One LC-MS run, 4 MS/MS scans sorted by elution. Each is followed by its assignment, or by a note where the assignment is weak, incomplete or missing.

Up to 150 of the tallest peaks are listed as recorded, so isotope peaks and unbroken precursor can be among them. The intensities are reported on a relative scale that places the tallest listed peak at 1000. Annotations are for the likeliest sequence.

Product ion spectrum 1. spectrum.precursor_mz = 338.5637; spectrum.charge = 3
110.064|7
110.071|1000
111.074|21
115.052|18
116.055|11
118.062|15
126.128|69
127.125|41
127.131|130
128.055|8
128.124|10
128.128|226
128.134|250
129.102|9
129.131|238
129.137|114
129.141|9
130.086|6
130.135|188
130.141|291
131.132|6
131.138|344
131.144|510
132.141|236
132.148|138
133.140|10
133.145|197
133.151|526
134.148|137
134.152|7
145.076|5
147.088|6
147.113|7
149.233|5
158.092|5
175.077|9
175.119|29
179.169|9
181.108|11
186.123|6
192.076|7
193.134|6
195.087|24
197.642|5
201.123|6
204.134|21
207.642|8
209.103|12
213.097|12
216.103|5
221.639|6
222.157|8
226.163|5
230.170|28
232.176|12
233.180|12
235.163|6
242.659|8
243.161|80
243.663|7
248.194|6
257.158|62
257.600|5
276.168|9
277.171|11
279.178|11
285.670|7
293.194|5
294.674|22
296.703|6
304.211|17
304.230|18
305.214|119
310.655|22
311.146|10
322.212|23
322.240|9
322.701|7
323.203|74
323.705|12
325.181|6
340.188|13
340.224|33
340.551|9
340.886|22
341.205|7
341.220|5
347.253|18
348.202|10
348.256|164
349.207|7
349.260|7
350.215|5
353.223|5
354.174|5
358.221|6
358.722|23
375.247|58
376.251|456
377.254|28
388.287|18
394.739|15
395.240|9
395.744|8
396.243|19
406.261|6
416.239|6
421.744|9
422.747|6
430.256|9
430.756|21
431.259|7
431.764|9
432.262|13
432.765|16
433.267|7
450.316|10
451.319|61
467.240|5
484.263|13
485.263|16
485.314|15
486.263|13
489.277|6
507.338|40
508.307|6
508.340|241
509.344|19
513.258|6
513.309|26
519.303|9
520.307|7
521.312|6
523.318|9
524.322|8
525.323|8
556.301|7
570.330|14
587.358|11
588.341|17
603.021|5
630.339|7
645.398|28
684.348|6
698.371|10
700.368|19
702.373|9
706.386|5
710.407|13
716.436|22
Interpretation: none found

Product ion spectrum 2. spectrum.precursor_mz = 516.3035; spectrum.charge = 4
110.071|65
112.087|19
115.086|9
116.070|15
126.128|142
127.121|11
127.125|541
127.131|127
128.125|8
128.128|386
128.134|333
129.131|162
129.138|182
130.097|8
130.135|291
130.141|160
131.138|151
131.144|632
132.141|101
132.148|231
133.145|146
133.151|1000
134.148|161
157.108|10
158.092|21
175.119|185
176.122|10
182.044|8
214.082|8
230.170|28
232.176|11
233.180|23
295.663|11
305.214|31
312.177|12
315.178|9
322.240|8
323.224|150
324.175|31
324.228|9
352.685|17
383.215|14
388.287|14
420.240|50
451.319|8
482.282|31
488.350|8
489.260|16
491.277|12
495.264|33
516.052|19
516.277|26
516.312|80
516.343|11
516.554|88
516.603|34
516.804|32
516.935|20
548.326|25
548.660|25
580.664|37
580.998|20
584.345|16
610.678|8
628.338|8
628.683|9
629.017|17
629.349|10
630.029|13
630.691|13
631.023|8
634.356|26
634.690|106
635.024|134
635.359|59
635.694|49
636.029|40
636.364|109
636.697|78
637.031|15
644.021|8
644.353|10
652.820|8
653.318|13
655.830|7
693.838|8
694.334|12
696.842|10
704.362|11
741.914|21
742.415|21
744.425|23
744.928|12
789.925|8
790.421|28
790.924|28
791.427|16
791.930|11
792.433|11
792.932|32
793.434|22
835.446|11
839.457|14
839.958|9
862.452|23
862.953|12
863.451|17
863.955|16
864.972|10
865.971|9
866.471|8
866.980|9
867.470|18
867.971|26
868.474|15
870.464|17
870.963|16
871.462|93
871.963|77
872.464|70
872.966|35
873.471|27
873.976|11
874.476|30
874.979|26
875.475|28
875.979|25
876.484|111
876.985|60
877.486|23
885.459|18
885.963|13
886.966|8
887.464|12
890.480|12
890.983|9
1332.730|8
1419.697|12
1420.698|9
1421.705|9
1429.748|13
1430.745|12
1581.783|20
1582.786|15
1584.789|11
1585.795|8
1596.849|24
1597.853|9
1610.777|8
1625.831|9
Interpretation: unassigned

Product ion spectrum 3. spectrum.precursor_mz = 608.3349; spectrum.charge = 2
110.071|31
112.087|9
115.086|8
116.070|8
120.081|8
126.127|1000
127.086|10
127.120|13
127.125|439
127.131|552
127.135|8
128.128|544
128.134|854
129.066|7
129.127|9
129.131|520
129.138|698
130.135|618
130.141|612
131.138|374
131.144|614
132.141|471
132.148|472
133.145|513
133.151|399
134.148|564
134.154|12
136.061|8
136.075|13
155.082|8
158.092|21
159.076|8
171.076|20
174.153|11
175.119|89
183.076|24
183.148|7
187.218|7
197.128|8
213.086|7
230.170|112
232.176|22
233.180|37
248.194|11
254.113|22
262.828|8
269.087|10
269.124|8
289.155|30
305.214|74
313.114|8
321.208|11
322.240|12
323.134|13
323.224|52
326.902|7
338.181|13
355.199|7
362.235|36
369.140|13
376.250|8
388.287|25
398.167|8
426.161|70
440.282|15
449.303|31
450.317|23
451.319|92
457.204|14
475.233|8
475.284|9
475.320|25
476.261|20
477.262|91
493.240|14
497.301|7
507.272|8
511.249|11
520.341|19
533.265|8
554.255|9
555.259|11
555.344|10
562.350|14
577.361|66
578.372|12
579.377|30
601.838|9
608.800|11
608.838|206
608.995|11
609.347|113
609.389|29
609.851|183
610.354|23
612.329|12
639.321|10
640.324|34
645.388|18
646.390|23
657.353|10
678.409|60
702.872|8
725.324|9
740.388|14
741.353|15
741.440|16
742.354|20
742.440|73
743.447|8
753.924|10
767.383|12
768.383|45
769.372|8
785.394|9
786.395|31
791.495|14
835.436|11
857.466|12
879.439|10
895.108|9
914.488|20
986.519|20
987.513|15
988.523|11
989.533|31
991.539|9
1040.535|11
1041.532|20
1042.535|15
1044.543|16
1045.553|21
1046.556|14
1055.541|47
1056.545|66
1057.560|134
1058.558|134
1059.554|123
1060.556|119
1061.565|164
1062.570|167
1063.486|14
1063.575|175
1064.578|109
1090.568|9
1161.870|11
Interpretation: no reliable match

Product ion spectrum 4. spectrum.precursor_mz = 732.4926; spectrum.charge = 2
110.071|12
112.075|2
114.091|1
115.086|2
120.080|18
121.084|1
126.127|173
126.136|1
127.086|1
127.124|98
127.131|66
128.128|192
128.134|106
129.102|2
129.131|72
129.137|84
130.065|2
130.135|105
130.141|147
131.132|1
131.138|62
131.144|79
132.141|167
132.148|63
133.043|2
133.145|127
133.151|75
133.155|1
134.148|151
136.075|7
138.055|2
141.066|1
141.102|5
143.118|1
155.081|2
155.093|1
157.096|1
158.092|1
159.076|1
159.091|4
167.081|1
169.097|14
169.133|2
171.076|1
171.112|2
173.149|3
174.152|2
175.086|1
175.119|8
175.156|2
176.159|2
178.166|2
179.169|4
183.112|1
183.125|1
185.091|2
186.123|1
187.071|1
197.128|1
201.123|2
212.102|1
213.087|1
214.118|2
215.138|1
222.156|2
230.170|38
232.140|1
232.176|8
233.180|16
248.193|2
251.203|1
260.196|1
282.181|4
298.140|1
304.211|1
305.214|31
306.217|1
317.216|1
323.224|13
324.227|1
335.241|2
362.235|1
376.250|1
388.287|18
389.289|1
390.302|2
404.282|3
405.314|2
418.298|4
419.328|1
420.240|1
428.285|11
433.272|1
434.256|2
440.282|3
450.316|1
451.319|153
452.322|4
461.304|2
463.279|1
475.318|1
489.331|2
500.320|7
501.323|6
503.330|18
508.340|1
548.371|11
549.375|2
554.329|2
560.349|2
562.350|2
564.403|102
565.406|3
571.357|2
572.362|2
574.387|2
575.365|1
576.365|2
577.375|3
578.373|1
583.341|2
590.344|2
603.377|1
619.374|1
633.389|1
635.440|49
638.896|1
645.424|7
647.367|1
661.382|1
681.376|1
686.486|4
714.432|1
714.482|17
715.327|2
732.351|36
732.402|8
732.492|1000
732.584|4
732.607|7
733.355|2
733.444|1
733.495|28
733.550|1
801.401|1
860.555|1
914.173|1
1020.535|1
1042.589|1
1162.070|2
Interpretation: no confident match

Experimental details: Organism(s): Homo sapiens. Digestion protease: trypsin. Note that the data were acquired on Orbitrap Exploris 480 with HCD fragmentation.